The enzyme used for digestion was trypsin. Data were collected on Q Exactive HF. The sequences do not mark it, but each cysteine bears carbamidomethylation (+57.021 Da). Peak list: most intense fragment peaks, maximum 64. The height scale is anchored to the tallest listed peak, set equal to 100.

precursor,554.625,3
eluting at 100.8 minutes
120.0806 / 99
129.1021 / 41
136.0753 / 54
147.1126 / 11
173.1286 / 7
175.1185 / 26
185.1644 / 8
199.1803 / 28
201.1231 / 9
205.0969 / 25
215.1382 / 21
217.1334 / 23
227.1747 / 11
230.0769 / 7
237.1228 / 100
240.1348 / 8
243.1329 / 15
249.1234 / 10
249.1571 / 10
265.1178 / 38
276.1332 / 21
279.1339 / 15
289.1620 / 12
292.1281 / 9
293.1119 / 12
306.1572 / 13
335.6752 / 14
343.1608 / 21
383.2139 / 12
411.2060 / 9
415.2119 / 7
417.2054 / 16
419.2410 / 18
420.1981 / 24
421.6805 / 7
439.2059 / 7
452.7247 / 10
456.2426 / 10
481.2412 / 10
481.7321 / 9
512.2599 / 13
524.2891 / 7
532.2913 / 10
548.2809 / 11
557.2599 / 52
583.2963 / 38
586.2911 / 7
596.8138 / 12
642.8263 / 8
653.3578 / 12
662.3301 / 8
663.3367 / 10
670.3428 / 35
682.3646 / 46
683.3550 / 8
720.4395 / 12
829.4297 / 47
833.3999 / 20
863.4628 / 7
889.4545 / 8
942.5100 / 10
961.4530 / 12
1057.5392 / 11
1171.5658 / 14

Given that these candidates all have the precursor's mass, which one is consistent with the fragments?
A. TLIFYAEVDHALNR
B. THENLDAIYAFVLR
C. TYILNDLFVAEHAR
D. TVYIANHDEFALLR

Pick C, TYILNDLFVAEHAR.

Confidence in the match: very high, 99%
Peak labels:
y1 175.1185
y3 383.2139
y4 512.2599
y5 583.2963
y6 682.3646
y7 829.4297
y7++ 415.2119
y8 942.5100
y9 1057.5392
y10 1171.5658
y10++ 586.2911
y11++ 642.8263
b2 265.1178
a2 237.1228
IL-CO internal 199.1803
IL internal 227.1747
ND internal 230.0769
LND internal 343.1608
ILND internal 456.2426
imm F 120.0806
imm Y 136.0753